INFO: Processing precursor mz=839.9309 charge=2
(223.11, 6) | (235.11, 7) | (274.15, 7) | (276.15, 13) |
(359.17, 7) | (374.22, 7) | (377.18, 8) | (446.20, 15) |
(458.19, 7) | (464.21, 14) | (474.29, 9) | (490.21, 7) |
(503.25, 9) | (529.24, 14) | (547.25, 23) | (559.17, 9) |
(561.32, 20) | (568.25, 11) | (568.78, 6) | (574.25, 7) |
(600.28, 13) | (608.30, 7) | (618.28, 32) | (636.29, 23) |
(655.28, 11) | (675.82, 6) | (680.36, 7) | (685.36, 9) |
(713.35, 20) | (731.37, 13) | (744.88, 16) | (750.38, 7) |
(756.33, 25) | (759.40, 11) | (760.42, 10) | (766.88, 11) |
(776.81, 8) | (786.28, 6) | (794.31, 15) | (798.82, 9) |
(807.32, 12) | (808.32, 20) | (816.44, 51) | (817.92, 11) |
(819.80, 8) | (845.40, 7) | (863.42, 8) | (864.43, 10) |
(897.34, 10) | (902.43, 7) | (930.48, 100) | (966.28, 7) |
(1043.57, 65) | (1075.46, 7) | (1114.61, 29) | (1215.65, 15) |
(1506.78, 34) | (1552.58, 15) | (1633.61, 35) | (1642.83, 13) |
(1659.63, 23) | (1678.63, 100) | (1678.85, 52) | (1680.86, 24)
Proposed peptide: ATFGSTAINGPTSLVDK
Conf.: confident
Modifications: none
Calculated monoisotopic mass: 1677.8574 Da
Mass error: -6.0 ppm
Matched intensity: 50%
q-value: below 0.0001
Protein match: Nuclear pore complex protein Nup50 (NUP50, A0AAA9TU20)
Protein's organism: Bos taurus
Precursor neutral mass: 1677.847 Da
Order not fixed by the main ion series: A1-T2, G10-T12, L14-K17
Identified fragments:
930.48  y9
1043.57  y10
1678.85  p
816.44  y8
1506.78  y15
618.28  b7-H2O
1114.61  y11
547.25  b6-H2O
636.29  b7
561.32  y5
744.88  y15-H2O²⁺
1215.65  y12
446.20  b5-H2O
464.21  b5
731.37  b8-H2O
474.29  y4
863.42  b9
377.18  b4
359.17  b4-H2O
680.36  y14²⁺
902.43  b10-H2O
608.30  a7
845.40  b9-H2O

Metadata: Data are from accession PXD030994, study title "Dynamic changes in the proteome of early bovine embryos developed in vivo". Material from Bos taurus was analysed. Experimental condition: strain: Holstein (donor dams); material: pooled embryos; setting: developed in vivo; time: blastocyst. The sample was digested using trypsin. The data come from timsTOF Pro.